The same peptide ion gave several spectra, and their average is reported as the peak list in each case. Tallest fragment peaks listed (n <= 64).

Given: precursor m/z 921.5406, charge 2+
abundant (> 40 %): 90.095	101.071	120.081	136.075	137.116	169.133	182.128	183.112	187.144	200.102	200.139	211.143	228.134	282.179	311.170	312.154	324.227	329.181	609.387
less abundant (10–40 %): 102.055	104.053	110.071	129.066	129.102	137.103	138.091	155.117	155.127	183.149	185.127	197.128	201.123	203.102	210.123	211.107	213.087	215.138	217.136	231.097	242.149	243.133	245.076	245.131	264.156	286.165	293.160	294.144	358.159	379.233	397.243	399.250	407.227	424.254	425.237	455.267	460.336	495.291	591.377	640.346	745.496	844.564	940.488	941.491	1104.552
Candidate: QVTIAQLEDVK(+8)PLLMK(+8)
Confidence: 99%
Runners-up: -
Modifications: a heavy SILAC label on K11 and a heavy SILAC label on K16; Calculated monoisotopic mass: 1841.0667 Da; Intensity explained: 44%; Bonds covered: 8 of 15; From protein: High-affinity zinc uptake system protein ZnuA (znuA, P39172); Residues: 101-116; Protein's organism: Escherichia coli; Order taken from the database: Q1-V2, I4-D9, P12-L13
Peak identities: 155.127 -> y1 +K(+8) | 286.165 -> y2 +M | 399.250 -> y3 +L | 609.387 -> y5 +PL | 745.496 -> y6 +K(+8) | 844.564 -> y7 +V | 228.134 -> b2 +QV | 329.181 -> b3 +T | 137.116 -> y1-18 | 210.123 -> b2-18 | 211.107 -> b2-17 | 311.170 -> b3-18 | 312.154 -> b3-17 | 424.254 -> b4-18 | 425.237 -> b4-17 | 495.291 -> b5-18 | 101.071 -> a1 | 200.139 -> a2 | 324.227 -> internal-PLL | 358.159 -> internal-LED | 455.267 -> internal-PLLM | 460.336 -> internal-K(+8)PLL | 102.055 -> imm(E) | 104.053 -> imm(M)

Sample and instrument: The sample analysed here came from Escherichia coli. Ion dissociation was performed by HCD.